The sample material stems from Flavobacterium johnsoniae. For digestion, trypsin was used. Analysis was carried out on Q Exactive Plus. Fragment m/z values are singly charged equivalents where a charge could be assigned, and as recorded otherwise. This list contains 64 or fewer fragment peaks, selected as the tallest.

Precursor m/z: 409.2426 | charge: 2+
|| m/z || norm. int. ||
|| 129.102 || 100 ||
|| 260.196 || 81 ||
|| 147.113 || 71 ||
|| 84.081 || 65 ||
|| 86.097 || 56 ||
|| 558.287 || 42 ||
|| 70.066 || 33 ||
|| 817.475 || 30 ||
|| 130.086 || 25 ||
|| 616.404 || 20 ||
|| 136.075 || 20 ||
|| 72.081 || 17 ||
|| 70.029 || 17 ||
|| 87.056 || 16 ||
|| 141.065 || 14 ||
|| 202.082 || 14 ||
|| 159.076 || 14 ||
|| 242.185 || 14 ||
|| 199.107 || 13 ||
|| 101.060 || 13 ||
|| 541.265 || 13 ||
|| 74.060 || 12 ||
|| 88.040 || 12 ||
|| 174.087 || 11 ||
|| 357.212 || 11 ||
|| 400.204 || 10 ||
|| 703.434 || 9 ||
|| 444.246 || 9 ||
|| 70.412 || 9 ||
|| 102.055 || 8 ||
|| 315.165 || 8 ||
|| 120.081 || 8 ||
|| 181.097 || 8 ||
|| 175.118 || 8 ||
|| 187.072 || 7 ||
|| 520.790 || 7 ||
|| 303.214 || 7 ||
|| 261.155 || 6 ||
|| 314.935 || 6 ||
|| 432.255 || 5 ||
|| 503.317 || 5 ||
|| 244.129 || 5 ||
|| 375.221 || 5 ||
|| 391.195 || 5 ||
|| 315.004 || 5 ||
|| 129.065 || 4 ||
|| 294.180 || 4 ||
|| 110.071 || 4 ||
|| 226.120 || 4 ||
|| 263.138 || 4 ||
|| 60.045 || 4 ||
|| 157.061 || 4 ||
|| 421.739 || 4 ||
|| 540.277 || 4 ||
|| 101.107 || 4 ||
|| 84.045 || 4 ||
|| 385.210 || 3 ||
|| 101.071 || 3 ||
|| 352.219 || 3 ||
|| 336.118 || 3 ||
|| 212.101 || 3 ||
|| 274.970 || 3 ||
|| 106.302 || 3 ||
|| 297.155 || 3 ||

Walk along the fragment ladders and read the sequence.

The precursor m/z of 409.2426 at charge 2+ translates to a neutral mass of 816.471 Da.

y series read C-terminus first; origin at water plus a proton (19.018):
y1 147.113: +128.095 = K
y2 260.196: +113.083 = L/I
y3 375.221: +115.025 = D
y4 503.317: +128.096 = K
y5 616.404: +113.087 = L/I
y6 703.434: +87.030 = S
Spacing between the final y ion and MH+: 114.04 = N

In the b series, reading runs from the N-terminus and begins at a proton (1.007):
b2 202.082: +201.075 = a gap that could be N + S
b3 315.165: +113.083 = L/I
b5 558.287: +243.122 = a gap that could be D + K, or R + S
What remains between the final b ion and the whole peptide (MH+, less water)? 241.18 = a gap that could be K + L/I

Assigned peptide NSLKDIK, theoretical mass 816.471 Da. The mass differences alone cannot distinguish L from I.

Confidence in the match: good, 90%
Could also be: NSIKDIK | speculative, 10%
Ions assigned, assuming the first: 60.045 is imm. S | 84.081 is imm. K-NH3 | 86.097 is imm. L/I | 87.056 is a1 | 88.040 is imm. D | 101.107 is imm. K | 129.102 is y1-H2O | 130.086 is y1-NH3 | 147.113 is y1 | 174.087 is a2 | 202.082 is b2 | 242.185 is y2-H2O | 244.129 is int KD | 260.196 is y2 | 297.155 is b3-H2O | 315.165 is b3 | 352.219 is y6++ | 357.212 is y3-H2O | 375.221 is y3 | 444.246 is int SLKD | 503.317 is y4 | 540.277 is b5-H2O | 541.265 is b5-NH3 | 558.287 is b5 | 616.404 is y5 | 703.434 is y6 | 817.475 is p